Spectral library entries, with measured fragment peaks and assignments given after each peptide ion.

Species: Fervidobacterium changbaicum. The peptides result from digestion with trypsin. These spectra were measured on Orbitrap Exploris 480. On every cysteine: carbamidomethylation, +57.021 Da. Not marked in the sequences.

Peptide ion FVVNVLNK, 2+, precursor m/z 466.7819
120.081:59% [immonium F],129.102:23% [y_1-H2O+],130.086:3% [y_1-NH3+],136.075:100%,143.118:3%
147.112:5% [y_1+],148.060:3%,157.060:3%,157.097:4%,157.133:4%
175.118:7%,186.124:3%,214.118:11%,219.149:39% [a_2+],226.541:11%
226.572:4%,241.133:3%,247.144:9% [b_2+],249.159:46%,258.158:4%
261.155:12% [y_2+],277.154:11%,313.187:10% [VVN internal],319.139:5%,327.201:3% [NVL internal]
372.201:3%,374.240:5% [y_3+],436.195:4%,473.307:3% [y_4+],519.268:11%
563.280:3%,583.260:5%,587.351:6% [y_5+],590.303:46%,654.301:16%
655.303:17%,686.418:21% [y_6+],703.388:8%,768.386:3%,785.494:3% [y_7+]
Probability: 99%

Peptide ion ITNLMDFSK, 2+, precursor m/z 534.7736
120.081:53% [immonium F],129.102:39% [y_1-H2O+],130.051:8%,136.076:25%,142.123:9%
143.118:20%,147.113:18% [y_1+],150.058:14%,169.133:21%,171.113:16%
175.086:8%,175.119:9%,183.149:14%,187.144:56% [a_2+],197.128:22% [b_2-H2O+]
200.140:9%,215.138:37% [b_2+],216.096:8%,223.154:9%,226.533:54%
226.565:100%,229.154:17%,233.150:17%,238.118:9%,244.165:48%
256.130:19%,272.160:27%,276.101:15%,381.212:13% [y_3+],383.301:9%
425.236:17% [b_4-NH3+],526.841:9%,627.273:12% [y_5+],652.435:18%,668.397:13%
670.447:32%,810.544:12%,838.542:34%,854.411:21% [y_7+],955.464:17% [y_8+]
Probability: 99%